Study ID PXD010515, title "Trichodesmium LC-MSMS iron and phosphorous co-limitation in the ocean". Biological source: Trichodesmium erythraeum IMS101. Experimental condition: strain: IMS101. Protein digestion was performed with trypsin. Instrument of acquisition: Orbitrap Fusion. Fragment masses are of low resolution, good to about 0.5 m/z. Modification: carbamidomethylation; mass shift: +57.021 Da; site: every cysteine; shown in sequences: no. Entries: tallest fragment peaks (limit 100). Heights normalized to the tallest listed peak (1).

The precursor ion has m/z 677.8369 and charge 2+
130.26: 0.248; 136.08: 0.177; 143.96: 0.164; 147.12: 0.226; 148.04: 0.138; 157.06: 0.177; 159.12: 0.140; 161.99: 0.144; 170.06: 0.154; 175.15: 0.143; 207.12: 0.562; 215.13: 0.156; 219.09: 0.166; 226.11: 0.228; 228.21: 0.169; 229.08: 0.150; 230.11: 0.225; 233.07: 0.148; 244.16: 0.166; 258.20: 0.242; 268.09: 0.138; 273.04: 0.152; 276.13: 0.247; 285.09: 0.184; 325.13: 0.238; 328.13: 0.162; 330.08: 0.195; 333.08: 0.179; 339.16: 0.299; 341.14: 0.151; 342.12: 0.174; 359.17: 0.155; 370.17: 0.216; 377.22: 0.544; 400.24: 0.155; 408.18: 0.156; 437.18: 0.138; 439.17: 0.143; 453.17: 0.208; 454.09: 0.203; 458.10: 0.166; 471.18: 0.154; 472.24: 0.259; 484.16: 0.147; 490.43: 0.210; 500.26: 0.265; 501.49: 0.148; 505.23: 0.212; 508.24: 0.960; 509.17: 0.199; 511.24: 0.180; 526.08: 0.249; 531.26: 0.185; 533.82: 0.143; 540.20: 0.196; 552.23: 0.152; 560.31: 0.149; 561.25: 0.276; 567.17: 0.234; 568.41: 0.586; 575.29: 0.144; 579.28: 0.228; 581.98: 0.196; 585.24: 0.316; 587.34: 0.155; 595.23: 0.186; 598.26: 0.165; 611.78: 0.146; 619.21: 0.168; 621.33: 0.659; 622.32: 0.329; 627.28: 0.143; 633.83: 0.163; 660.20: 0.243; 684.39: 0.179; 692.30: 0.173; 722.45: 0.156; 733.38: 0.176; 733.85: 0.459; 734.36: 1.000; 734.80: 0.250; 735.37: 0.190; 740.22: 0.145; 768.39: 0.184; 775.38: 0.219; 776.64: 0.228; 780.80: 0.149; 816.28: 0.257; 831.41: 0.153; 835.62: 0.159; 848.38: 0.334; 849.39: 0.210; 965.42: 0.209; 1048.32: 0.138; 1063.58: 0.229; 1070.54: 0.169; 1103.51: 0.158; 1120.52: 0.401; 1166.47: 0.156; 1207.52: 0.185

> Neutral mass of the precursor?
In daltons, 1353.659, from (m/z − 1.00728) × 2.

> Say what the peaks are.
147.12 (y(1)), 276.13 (y(2)), 377.22 (y(3)), 508.24 (y(4)), 621.33 (y(5)), 848.38 (y(7)), 1063.58 (y(9)), 1120.52 (y(10)), 1207.52 (y(11)), 831.41 (y(7)-17), 1103.51 (y(10)-17), 207.12 (a(2)), 734.36 (y(6) or b(7)), 509.17 (y(4)+i), 622.32 (y(5)+i), 849.39 (y(7)+i)

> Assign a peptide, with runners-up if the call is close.
FSGSQNLLMTEK (prob. 99%)

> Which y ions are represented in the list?
y1, y2, y3, y4, y5, y7, y9, y10 and y11.

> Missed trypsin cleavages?
No, none.

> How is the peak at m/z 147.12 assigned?
The signal at m/z 147.12 is annotated y(1): the last residue (K), charge 1+.